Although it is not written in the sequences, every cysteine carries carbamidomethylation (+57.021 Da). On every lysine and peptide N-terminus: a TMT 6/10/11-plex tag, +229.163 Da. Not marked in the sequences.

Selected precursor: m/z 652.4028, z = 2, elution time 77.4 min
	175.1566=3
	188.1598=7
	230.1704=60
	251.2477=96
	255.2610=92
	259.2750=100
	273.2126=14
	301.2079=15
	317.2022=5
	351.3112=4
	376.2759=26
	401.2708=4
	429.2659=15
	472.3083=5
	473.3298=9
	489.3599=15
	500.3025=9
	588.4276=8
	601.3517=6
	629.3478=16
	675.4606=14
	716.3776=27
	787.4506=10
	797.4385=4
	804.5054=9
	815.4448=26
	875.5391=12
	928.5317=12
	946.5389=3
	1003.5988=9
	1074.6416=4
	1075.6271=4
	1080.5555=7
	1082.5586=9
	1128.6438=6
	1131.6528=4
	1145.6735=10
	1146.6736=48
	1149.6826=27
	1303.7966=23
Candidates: {"AQAESVIK": "very strong, 99%"}
PTMs: only the fixed ones
Molecular formula: C52[13C]8H104N12[15N]2O17
Monoisotopic mass: 1302.7913 Da
Mass error: -0.2 ppm
Cleavages seen: 7 of 7
From protein: Cilia- and flagella-associated protein 206 (MGAL_10B006720, A0A8B6GA24)
Precursor neutral mass: 1302.791 Da
Order taken from the database: none
Peak annotations: 376.2759 = y1, 489.3599 = y2, 588.4276 = y3, 675.4606 = y4, 804.5054 = y5, 875.5391 = y6, 1003.5988 = y7, 301.2079 = b1, 429.2659 = b2, 500.3025 = b3, 629.3478 = b4, 716.3776 = b5, 815.4448 = b6, 928.5317 = b7, 797.4385 = b6-H2O, 273.2126 = a1, 401.2708 = a2, 472.3083 = a3, 601.3517 = a4, 787.4506 = a6, 1303.7966 = prec, 230.1704 = whole tag

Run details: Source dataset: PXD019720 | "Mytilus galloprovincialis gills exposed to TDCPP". Sample from Mytilus galloprovincialis. Conditions of this sample: run type: fraction series; material: gills; mixed conditions: control, solvent control (acetone) and TDCPP 10 µg/L at 7 and 28 days; extract: high pH reversed-phase peptide fraction; fraction: fraction 4. Cleaved with trypsin. For these measurements the instrument was LTQ Orbitrap Elite.